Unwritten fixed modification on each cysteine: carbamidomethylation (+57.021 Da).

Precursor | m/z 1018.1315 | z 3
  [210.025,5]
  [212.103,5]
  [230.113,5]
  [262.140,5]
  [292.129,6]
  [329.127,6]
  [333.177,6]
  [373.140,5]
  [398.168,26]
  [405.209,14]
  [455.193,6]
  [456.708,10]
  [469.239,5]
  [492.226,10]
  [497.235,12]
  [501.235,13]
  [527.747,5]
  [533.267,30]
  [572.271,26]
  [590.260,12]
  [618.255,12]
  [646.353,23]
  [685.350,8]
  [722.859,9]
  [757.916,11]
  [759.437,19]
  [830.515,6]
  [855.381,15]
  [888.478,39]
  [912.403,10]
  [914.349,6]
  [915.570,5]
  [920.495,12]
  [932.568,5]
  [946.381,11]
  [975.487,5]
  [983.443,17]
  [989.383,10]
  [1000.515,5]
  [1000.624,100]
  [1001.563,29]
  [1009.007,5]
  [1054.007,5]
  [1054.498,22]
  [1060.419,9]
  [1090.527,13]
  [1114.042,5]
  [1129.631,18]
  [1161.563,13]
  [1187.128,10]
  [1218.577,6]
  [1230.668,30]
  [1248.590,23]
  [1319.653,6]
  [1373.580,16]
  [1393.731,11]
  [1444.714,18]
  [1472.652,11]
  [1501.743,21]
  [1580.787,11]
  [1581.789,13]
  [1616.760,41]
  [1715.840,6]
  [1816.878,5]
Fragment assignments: 292.129 (int SFG), 329.127 (int PAC), 398.168 (b3), 405.209 (y3), 455.193 (b4), 533.267 (y4), 590.260 (a5), 618.255 (b5), 646.353 (y5), 759.437 (y6), 888.478 (y7), 946.381 (b8), 1001.563 (y8), 1054.007 (y17^2), 1129.631 (y9), 1230.668 (y10), 1393.731 (y11)
Proposed peptide: YSFGYPACPNMQDQYTQLELLQTER
Posterior probability: 99%
Mods: only the fixed ones; Formula: C134H198N34O44S2; Calculated monoisotopic mass: 3051.3743 Da; Backbone bonds with an ion: 13 of 24; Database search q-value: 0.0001; From protein: Methionine synthase (metH, Q55786); Organism: Synechocystis sp.; Stretches of unproven order: Y1-F3, P6-C8, P9-Q14, T23-R25

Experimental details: organism=Synechocystis sp. PCC 6803 substr. GT-I. Experimental condition: strain: PCC 6803 substrain GT-I; material: cells; medium: BG-11; setting: turbidostat photobioreactor, artificial day-night light regime, 7% CO2. Digestion enzyme: trypsin. Measured on Q Exactive HF (HCD).